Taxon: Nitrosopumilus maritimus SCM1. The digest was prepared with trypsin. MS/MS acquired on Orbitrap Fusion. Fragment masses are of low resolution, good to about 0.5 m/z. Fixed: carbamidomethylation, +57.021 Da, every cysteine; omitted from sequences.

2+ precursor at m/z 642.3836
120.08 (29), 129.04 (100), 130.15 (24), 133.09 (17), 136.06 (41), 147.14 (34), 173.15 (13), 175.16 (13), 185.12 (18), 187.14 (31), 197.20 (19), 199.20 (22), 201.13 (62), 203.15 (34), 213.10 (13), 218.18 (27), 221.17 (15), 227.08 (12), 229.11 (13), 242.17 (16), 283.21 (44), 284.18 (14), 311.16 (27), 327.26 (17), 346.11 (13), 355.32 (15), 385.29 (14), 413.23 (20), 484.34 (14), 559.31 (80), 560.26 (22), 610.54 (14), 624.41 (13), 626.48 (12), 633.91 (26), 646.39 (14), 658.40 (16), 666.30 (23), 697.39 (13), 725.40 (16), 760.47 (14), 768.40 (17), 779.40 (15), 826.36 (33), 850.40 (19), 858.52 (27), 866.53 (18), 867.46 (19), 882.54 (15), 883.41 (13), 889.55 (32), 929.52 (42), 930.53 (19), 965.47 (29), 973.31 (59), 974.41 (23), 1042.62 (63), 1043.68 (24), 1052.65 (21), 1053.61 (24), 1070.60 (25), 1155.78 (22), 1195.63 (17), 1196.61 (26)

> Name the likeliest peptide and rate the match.
KIIASLVPEDAK
Conf.: 0.99

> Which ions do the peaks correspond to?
{"129.04": "y1-H2O", "147.14": "y1", "201.13": "y2-NH3", "218.18": "y2", "242.17": "b2", "327.26": "a3", "355.32": "b3", "559.31": "y5", "560.26": "y5 iso1", "626.48": "b6", "658.40": "y6", "725.40": "b7", "858.52": "y8", "929.52": "y9", "930.53": "y9 iso1", "1042.62": "y10", "1043.68": "y10 iso1", "1155.78": "y11"}

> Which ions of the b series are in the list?
b2, b3, b6 and b7.

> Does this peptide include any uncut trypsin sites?
Count: 1. Location: after K1.

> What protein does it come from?
Transcription termination factor FttA (fttA, A9A2U6), residues 86 to 97.

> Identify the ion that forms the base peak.
Ion: y1-H2O. m/z: 129.04. Corresponds to the last residue (K), charge 1+ after loss of water.